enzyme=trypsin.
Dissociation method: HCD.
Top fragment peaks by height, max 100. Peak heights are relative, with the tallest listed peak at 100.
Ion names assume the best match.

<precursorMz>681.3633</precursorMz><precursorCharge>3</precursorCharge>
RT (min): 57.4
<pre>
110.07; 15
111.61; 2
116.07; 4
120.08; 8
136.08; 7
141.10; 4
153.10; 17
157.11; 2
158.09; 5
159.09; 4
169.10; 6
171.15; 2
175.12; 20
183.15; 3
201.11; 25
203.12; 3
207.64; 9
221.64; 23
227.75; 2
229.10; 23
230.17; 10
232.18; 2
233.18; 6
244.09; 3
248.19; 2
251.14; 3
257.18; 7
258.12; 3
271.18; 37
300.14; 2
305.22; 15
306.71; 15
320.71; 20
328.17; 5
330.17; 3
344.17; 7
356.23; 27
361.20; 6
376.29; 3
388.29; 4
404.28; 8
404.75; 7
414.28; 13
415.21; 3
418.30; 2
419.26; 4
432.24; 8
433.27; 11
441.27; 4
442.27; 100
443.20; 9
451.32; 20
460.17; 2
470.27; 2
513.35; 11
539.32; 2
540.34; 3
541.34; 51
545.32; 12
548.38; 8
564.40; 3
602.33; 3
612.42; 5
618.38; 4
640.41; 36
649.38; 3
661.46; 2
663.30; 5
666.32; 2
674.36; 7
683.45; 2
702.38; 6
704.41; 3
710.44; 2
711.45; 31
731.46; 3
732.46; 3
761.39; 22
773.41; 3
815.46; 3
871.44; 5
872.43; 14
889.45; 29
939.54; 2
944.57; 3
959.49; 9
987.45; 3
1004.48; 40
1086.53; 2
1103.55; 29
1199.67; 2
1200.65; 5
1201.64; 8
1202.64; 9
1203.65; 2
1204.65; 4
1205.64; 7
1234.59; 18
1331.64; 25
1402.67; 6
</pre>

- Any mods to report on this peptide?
  Yes, the following: a TMTpro tag on the N-terminus.

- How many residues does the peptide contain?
  15 residues long.

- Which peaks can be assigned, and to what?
  175.12 y1 +R, 361.20 y2 +W, 432.24 y3 +A, 545.32 y4 +L, 674.36 y5 +E, 761.39 y6 +S, 889.45 y7 +Q, 1004.48 y8 +D, 1103.55 y9 +V, 1234.59 y10 +M, 1331.64 y11 +P, 666.32 y11++, 1402.67 y12 +A, 442.27 b1 +[+304.2071]-H, 221.64 b1++, 541.34 b2 +V, 271.18 b2++, 640.41 b3 +V, 320.71 b3++, 711.45 b4 +A, 356.23 b4++, 404.75 b5++ +P, 939.54 b6 +M, 470.27 b6++, 157.11 y1-H2O, 158.09 y1-NH3, 344.17 y2-NH3, 415.21 y3-NH3, 871.44 y7-H2O, 872.43 y7-NH3, 987.45 y8-NH3, 1086.53 y9-NH3, 414.28 a1, 513.35 a2, 612.42 a3, 683.45 a4, 141.10 internal-AP-CO, 169.10 internal-AP, 201.11 internal-PM-CO, 229.10 internal-PM, 244.09 internal-DQ, 258.12 internal-AW, 300.14 internal-APM, 328.17 internal-PMV, 330.17 internal-SEL, 443.20 internal-PMVD, 460.17 internal-DQSE, 110.07 Imm-H, 159.09 Imm-W, 305.22 intact tag

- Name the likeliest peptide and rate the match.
  [+304.2071]-HVVAPMVDQSELAWR, probability 99%

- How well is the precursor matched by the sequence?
  The m/z should be 681.3653 in theory, so the error is -2.9 ppm.